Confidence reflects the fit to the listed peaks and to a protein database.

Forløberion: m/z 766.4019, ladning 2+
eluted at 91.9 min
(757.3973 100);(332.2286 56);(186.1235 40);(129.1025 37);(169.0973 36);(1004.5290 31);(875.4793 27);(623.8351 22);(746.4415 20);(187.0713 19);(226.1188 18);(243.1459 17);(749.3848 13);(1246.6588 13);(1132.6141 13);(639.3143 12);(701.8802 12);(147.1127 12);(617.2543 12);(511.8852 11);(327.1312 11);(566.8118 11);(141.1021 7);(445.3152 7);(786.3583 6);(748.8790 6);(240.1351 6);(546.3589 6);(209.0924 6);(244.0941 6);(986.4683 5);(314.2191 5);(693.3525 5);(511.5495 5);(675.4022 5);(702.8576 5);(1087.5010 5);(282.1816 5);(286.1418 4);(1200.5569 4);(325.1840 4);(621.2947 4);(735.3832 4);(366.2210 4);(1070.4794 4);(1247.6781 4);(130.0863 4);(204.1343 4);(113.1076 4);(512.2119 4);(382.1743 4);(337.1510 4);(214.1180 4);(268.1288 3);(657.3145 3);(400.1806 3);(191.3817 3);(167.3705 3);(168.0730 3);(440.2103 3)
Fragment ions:
y1+ +K	147.1127
y2+ +K(cam)	332.2286
y3+ +I	445.3152
y4+ +T	546.3589
y5+ +E	675.4022
y6+ +A	746.4415
y7+ +E	875.4793
y8+ +E	1004.5290
y9+ +K	1132.6141
y9++	566.8118
y10+ +N	1246.6588
y10++	623.8351
y12++ +GV	701.8802
b2+ +EG	187.0713
b3+ +V	286.1418
b4+ +N	400.1806
b6+ +KE	657.3145
b7+ +E	786.3583
b10+ +AET	1087.5010
b11+ +I	1200.5569
b12++ +K(cam)	693.3525
y1-H2O+	129.1025
y1-NH3+	130.0863
y2-H2O+	314.2191
b3-H2O+	268.1288
b4-H2O+	382.1743
b6-H2O+	639.3143
b10-NH3+	1070.4794
p-H2O++	757.3973
int. VN-CO	186.1235
int. VN	214.1180
int. NK	243.1459
Proposed peptides: {"EGVNKEEAETIK(cam)K": "strong, 90%"}
Theoretical neutral mass: 1530.7890 Da
Precursor mass error: +0.2 ppm
Share of listed intensity explained: 72%
Taxon: Helicobacter pylori
Observed mass: 1530.789 Da
Residues whose order the peaks leave open: none

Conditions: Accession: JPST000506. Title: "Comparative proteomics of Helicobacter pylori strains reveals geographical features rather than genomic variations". Recorded for this sample: organism: Helicobacter pylori. The sample was digested using trypsin.